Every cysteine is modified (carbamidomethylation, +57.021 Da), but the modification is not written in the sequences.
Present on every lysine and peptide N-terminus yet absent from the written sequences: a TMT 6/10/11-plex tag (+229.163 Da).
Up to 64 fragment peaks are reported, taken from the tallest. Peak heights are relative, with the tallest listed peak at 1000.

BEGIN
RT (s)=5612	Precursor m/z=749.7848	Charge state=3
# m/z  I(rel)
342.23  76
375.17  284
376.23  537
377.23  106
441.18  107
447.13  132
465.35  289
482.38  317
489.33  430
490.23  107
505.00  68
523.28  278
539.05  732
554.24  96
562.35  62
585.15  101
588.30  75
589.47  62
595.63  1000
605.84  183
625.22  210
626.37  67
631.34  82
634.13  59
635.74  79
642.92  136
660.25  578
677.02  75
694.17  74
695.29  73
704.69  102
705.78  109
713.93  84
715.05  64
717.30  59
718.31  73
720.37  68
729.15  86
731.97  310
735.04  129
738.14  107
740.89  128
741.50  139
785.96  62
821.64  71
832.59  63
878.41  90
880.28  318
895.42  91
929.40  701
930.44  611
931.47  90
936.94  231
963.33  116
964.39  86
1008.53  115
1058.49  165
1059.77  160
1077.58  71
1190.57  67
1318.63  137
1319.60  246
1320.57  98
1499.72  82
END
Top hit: PQGIPVAALLEPDEVLK
How sure: confident
Modifications: only the fixed ones; Cleavages seen: 11 of 16; Protein's organism: Homo sapiens; Order not shown by the fragments: P1-I4, P5-V6
Fragment assignments: 376.23 (y1), 377.23 (y1+i), 465.35 (y6^2), 482.38 (b8^2), 489.33 (y2), 490.23 (y2+i), 539.05 (b9^2), 588.30 (y3), 595.63 (b10^2), 625.22 (b4), 626.37 (b4+i), 642.92 (y9^2), 660.25 (b11^2), 713.93 (y11^2), 717.30 (y4), 832.59 (y5), 880.28 (b15^2), 929.40 (y6), 936.94 (b16^2), 963.33 (b8), 964.39 (b8+i), 1058.49 (y7), 1318.63 (b11)

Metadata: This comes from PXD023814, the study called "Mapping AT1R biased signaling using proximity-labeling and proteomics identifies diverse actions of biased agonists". Sample source (organism): Homo sapiens. Conditions of this sample: material: cells (streptavidin-enriched proximity-labeled proteins); genotype: doxycycline-inducible AT1R-APEX overexpression; extract: biotin-streptavidin enrichment; method: TMT multiplexed labeling, Orbitrap. The proteins were cleaved with trypsin. Frag. method: CID. The fragment scans are low resolution (about ±0.5 m/z).